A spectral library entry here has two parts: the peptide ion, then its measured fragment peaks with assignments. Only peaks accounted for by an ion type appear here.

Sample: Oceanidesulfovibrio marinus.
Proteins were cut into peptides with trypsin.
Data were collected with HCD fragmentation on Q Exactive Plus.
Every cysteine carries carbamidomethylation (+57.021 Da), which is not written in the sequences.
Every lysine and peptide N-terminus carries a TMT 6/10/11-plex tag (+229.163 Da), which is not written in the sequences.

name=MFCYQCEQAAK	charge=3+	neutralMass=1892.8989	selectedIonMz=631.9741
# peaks
447.312|100[y2+] 518.349|84[y3+] 136.076|82[imm. Y] 668.309|73[b3+]
376.275|63[y1+] 959.430|40[b5+] 831.372|38[b4+] 646.408|35[y4+]
230.170|31[whole tag] 133.043|29[imm. C(cam)] 290.080|21[int CE] 508.278|20[b2+]
101.071|19[imm. Q] 292.128|17[int YQ] 418.138|17[int QCE] 775.450|17[y5+]
629.381|14[y4-NH3+] 361.210|13[b1+] 240.098|11[int EQ-H2O] 272.069|10[int CE-H2O]
803.374|10[a4+] 102.055|10[imm. E] 935.481|9[y6+] 262.085|9[int CE-CO]
931.440|9[a5+] 640.314|7[a3+] 1248.496|6[b7+] 1119.458|6[b6+]
400.127|6[int QCE-H2O] 224.159|5[y2++] 289.095|5[int QC] 628.397|5[y4-H2O+]
757.438|4[y5-H2O+] 258.108|4[int EQ]
Probability: 99%

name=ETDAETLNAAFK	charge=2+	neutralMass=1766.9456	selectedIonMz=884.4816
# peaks
575.286|100[b3+] 230.170|74[whole tag] 376.275|61[y1+] 523.343|44[y2+]
359.212|43[b1+] 875.971|42[precursor-NH3++] 1193.671|35[y9+] 594.380|30[y3+]
875.475|29[precursor-H2O++] 775.365|28[b5+] 779.459|24[y5+] 993.592|21[y7+]
665.417|20[y4+] 646.323|18[b4+] 1245.614|17[b10+] 1174.577|16[b9+]
460.259|15[b2+] 1103.540|14[b8+] 989.496|14[b7+] 331.217|13[a1+]
892.544|13[y6+] 1409.746|11[y11+] 1122.635|9[y8+] 1392.683|8[b11+]
1308.693|6[y10+] 971.490|6[b7-H2O+] 747.371|4[a5+] 858.400|4[b6-H2O+]
432.264|3[a2+] 762.434|2[y5-NH3+]
Probability: 99%

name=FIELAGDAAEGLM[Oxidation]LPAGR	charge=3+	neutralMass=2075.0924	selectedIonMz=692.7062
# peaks
400.230|100[y4+] 120.081|75[imm. F] 732.449|69[b4+] 619.364|47[b3+]
975.535|47[b7+] 244.092|43[int AGD] 830.453|42[y8+] 513.314|37[y5+]
766.456|35[y8-CH4SO+] 660.349|30[y6+] 230.170|28[whole tag] 959.495|23[y9+]
803.485|22[b5+] 1046.573|21[b8+] 596.352|20[y6-CH4SO+] 860.508|17[b6+]
895.500|17[y9-CH4SO+] 357.176|15[int LAGD] 490.321|14[b2+] 258.108|13[int DAA]
1117.610|12[b9+] 303.177|12[y3+] 175.119|11[y1+] 1030.536|11[y10+]
Probability: 99%

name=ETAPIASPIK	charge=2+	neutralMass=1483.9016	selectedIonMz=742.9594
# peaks
230.170|100[whole tag] 531.296|88[b3+] 376.275|82[y1+] 954.617|69[y7+]
586.412|57[y3+] 359.212|45[b1+] 460.259|39[b2+] 673.443|38[y4+]
899.503|23[b7+] 812.473|22[b6+] 331.217|18[a1+] 503.302|18[a3+]
1126.700|17[y9+] 733.956|17[precursor-H2O++] 1025.654|13[y8+]
Probability: 99%